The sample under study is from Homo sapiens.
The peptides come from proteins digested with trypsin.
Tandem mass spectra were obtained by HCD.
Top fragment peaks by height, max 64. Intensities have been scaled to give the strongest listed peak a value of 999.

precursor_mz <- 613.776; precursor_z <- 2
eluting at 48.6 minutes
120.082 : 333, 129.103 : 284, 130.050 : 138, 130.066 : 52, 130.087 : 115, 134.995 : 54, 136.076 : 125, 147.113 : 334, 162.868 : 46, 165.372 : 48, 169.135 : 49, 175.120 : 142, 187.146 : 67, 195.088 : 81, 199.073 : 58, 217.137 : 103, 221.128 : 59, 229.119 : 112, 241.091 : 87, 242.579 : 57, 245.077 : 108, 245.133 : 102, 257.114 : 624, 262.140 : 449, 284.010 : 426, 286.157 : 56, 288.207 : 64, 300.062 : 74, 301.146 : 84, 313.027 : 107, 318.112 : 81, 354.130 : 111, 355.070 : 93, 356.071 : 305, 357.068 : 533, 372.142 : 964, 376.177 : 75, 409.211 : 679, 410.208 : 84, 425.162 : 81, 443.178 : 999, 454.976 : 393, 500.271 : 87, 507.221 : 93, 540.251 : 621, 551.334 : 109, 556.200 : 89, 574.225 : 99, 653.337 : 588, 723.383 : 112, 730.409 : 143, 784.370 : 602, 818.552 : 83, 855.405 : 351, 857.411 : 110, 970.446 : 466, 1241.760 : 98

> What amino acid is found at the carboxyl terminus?
Lysine, K.

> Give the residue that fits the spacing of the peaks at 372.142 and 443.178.
It works out to 71.036, which fits alanine (A) (residue mass 71.037).

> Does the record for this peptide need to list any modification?
Yes, it bears acetylation on the N-terminus.

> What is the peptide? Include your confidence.
(ac)-VDDAMLMFDK (confident, 99%)

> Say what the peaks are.
ion	m/z
y1	147.113
y2	262.140
y3	409.211
y4	540.251
y5	653.337
y6	784.370
y7	855.405
y8	970.446
b2	257.114
b3	372.142
b4	443.178
b5	574.225
y1-H2O	129.103
y1-NH3	130.087
b3-H2O	354.130
b4-H2O	425.162
a2	229.119
internal ML-CO	217.137
internal ML	245.133
internal DAM	318.112
internal MLM	376.177
imm. F	120.082